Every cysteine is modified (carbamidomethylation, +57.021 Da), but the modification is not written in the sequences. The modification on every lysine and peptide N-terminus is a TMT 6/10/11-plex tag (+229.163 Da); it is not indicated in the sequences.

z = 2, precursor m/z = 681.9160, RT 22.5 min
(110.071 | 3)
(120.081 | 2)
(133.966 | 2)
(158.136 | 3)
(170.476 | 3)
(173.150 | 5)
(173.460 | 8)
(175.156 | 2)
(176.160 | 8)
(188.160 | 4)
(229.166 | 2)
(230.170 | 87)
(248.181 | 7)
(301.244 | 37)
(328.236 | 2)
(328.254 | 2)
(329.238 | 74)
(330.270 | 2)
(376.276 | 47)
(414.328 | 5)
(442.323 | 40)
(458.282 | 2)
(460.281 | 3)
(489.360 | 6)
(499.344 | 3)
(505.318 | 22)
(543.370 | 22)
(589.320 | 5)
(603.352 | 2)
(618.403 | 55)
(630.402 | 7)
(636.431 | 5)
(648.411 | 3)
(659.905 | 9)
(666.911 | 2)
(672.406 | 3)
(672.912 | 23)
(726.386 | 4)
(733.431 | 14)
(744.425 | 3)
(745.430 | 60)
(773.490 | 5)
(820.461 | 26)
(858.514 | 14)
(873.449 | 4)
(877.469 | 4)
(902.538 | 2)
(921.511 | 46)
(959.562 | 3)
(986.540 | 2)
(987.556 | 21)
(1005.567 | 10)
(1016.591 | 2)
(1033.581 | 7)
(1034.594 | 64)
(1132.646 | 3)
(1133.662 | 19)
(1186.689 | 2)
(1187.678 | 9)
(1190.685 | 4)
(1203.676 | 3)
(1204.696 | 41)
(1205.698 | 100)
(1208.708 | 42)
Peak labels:
  376.276 y(1)
  505.318 y(2)
  618.403 y(3)
  733.431 y(4)
  820.461 y(5)
  921.511 y(6)
  1034.594 y(7)
  329.238 b(1)
  442.323 b(2)
  543.370 b(3)
  630.402 b(4)
  745.430 b(5)
  858.514 b(6)
  987.556 b(7)
  1016.591 y(7)-H2O
  301.244 a(1)
  414.328 a(2)
  959.562 a(7)
  672.912 precursor-H2O 2+
  230.170 cleaved tag
Assignment: VLTSDIEK
Posterior probability: 99%
Other contenders: none
Elemental formula: C55[13C]8H109N11[15N]2O19; Error: +0.2 ppm; Intensity explained: 65%; Backbone bonds with an ion: 7 of 7; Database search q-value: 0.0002; Species: Homo sapiens; Neutral mass: 1361.817 Da
Further peaks fit a co-eluting peptide: VMEHFIK (2+, m/z 681.40): b(2) 460.281, y(2) 489.360, b(3) 589.320, y(3) 636.431, b(4) 726.386, y(4) 773.490, b(5) 873.449, b(6) 986.540

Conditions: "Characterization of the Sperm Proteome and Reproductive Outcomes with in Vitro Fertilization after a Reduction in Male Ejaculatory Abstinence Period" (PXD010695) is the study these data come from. The sample under study is from Homo sapiens. Sample conditions: material: sperm from semen; clinical group: normal. Enzyme used for proteolysis: trypsin. These are HCD spectra acquired on Orbitrap Fusion.